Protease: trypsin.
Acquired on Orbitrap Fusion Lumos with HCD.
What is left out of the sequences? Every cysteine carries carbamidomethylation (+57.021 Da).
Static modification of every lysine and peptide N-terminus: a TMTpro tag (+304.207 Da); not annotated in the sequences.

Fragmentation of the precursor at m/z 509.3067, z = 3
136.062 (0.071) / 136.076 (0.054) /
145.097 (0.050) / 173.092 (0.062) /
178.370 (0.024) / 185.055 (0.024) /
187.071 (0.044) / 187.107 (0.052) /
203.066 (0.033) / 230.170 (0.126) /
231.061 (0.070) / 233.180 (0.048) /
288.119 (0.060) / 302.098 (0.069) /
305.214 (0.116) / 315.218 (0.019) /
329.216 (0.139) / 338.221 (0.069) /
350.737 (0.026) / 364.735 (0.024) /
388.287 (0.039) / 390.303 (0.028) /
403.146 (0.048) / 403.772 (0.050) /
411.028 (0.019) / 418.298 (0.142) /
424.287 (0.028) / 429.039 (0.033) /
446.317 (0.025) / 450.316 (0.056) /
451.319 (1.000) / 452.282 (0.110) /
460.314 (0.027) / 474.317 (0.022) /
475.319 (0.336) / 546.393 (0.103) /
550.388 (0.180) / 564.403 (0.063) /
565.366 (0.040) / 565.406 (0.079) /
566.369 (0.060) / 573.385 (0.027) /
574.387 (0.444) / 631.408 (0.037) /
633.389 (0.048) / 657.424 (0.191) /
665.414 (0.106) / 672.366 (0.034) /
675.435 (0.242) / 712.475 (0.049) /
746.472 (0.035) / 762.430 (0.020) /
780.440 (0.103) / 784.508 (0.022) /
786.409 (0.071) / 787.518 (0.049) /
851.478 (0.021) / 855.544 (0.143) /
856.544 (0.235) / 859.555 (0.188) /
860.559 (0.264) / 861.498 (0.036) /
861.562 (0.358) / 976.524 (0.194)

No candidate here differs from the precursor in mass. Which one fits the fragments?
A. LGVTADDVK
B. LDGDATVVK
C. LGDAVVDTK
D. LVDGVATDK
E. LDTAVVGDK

Option A.

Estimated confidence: 99%
Assignments: 145.097 -> TA-CO internal, 173.092 -> TA internal, 187.071 -> AD internal, 203.066 -> DD-CO internal, 231.061 -> DD internal, 288.119 -> TAD internal, 302.098 -> ADD internal, 305.214 -> cleaved tag, 390.303 -> a1, 403.146 -> TADD internal, 418.298 -> b1, 451.319 -> y1, 475.319 -> b2, 546.393 -> a3, 550.388 -> y2, 574.387 -> b3, 657.424 -> b4-H2O, 665.414 -> y3, 675.435 -> b4, 746.472 -> b5, 762.430 -> y4-H2O, 780.440 -> y4, 851.478 -> y5, 861.498 -> b6, 976.524 -> b7